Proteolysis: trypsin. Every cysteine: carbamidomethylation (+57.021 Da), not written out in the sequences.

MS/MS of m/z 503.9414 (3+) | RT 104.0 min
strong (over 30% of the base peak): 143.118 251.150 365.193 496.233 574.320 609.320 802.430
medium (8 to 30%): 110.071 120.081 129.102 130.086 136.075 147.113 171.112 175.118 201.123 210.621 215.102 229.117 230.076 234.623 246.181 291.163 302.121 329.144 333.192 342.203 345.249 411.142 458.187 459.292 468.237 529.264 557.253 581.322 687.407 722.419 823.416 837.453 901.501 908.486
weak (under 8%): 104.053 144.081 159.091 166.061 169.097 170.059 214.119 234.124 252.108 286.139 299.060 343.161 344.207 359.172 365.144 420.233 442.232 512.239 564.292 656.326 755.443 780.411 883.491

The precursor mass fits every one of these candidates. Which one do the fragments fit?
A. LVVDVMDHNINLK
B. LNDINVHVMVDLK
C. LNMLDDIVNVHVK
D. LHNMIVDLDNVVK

LHNMIVDLDNVVK, listed as D. For the b and y ions, the match counts are 1 for A, 2 for B, 3 for C and 14 for D.

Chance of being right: 0.99
Marked peaks: imm M = 104.053; imm H = 110.071; y1-H2O = 129.102; y1-NH3 = 130.086; y1 = 147.113; int. DL-CO = 201.123; int. NV = 214.119; int. VD = 215.102; int. DL = 229.117; int. DN = 230.076; y2 = 246.181; b2 = 251.150; int. HN = 252.108; int. DNV = 329.144; int. LDN = 343.161; y6^2 = 344.207; y3 = 345.249; int. NMI = 359.172; b3 = 365.193; int. LDNV = 442.232; int. DLDN = 458.187; y4 = 459.292; a4 = 468.237; b4 = 496.233; y5 = 574.320; a5 = 581.322; b5 = 609.320; y6 = 687.407; y7 = 802.430; b7 = 823.416; y8-H2O = 883.491; y8 = 901.501
Likely interfering peptide: VADLLYWK, 2+, precursor 504.28. Ions: b2 = 171.112; b3 = 286.139; y2 = 333.192; y5 = 722.419; y6 = 837.453; y7 = 908.486